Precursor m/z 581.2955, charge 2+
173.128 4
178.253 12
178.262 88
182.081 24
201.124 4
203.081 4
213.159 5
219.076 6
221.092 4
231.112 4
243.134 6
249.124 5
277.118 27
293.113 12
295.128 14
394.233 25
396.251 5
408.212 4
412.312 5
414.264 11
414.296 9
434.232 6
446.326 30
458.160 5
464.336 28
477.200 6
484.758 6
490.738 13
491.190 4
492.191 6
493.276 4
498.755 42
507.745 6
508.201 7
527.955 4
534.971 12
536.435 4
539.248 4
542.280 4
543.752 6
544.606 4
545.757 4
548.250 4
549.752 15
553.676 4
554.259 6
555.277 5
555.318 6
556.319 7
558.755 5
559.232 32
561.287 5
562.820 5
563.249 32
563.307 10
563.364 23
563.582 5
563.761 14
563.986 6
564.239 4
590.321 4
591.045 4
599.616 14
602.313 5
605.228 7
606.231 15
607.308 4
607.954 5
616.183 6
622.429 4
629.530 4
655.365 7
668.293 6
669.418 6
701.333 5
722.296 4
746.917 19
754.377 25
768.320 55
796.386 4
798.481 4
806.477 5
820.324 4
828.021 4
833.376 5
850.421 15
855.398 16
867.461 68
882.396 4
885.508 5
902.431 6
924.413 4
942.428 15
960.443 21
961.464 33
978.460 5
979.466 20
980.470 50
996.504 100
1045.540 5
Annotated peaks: 996.504 b8; 867.461 b7; 498.755 b8^2; 961.464 y7; 277.118 y2-H2O; 754.377 b6; 979.466 b8-NH3; 295.128 y2; 554.259 internal KDYF; 434.232 b7^2; 555.277 y4; 833.376 y6; 201.124 b2; 539.248 internal DYFL; 607.308 b5; 408.212 y3; 173.128 a2
Possible sequences:
1. SIKDYFLEF | 99%
Monoisotopic mass: 1160.5754 Da
Mass error: +0.9 ppm
Taxon: Homo sapiens

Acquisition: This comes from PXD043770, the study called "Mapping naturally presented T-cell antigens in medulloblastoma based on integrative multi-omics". Taxon: Homo sapiens. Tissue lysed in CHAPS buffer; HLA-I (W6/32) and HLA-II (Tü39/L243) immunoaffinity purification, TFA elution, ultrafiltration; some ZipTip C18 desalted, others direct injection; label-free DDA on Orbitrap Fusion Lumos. No protease was used to prepare these peptides. Fragment spectra were generated by CID and measured on Orbitrap Fusion Lumos.